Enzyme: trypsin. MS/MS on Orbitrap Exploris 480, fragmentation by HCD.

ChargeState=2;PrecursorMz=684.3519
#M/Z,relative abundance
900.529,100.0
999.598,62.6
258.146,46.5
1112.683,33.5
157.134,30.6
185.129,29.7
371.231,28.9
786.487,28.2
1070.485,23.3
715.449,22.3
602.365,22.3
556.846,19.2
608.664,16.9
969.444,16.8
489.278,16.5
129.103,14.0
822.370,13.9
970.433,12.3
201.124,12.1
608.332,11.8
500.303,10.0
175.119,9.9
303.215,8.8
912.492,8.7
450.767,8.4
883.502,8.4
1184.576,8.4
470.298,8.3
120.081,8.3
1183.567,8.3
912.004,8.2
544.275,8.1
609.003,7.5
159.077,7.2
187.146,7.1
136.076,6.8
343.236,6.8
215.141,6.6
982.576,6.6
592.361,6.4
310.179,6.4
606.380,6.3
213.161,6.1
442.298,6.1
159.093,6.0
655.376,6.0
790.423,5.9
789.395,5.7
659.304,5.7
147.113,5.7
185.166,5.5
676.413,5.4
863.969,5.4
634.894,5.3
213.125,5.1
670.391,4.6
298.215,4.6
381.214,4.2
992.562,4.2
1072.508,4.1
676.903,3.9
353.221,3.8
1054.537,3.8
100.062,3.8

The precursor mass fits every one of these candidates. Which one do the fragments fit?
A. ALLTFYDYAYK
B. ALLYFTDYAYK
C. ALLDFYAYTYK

A, peptide ALLTFYDYAYK.

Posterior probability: 99%
Annotated peaks:
F immonium: 120.081
y1-H2O: 129.103
Y immonium: 136.076
y1: 147.113
a2: 157.134
b2: 185.129
b3: 298.215
y2: 310.179
y3: 381.214
y4: 544.275
y5: 659.304
y6: 822.370
y7: 969.444
y8: 1070.485
y9: 1183.567
y9 isotope: 1184.576